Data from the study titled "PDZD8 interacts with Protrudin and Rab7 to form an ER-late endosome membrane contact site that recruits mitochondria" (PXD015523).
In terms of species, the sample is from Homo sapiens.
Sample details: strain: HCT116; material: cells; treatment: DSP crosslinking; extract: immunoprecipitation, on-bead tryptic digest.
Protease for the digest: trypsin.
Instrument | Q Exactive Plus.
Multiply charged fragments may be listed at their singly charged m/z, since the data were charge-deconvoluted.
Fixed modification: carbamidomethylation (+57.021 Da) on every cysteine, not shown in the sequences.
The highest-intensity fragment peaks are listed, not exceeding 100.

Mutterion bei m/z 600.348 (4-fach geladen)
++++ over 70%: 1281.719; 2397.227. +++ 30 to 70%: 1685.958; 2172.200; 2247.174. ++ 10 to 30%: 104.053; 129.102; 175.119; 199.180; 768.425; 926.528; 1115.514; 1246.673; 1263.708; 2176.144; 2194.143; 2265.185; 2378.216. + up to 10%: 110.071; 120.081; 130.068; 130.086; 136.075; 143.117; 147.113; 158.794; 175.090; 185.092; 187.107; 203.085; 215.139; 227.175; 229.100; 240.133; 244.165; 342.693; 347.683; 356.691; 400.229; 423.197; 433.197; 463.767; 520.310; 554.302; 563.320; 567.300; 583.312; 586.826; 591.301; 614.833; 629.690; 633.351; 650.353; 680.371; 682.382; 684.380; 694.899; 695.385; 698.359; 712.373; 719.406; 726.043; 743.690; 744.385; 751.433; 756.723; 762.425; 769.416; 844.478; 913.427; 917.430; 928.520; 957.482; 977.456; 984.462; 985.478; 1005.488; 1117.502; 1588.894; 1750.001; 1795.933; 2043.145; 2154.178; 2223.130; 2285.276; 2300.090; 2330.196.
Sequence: LIEGVHPGSLVEKLPDSPALAKK
Confidence: good, 90%
Molecular formula: C109H184N28O32; Matched intensity: 20%; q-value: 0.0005; Protein match: Stromal interaction molecule 1 (STIM1, Q13586); Organism: Homo sapiens; Precursor neutral mass: 2397.363 Da
Peak assignments:
2172.200: y21
199.180: a2
926.528: y9
129.102: y1-H2O
1750.001: y17
2154.178: y21-H2O
227.175: b2
2043.145: y20
147.113: y1
762.425: y22(3+)
2285.276: y22
110.071: Imm-H
463.767: y9(2+)
751.433: b22(3+)
130.086: y1-NH3
629.690: y18(3+)
520.310: y10(2+)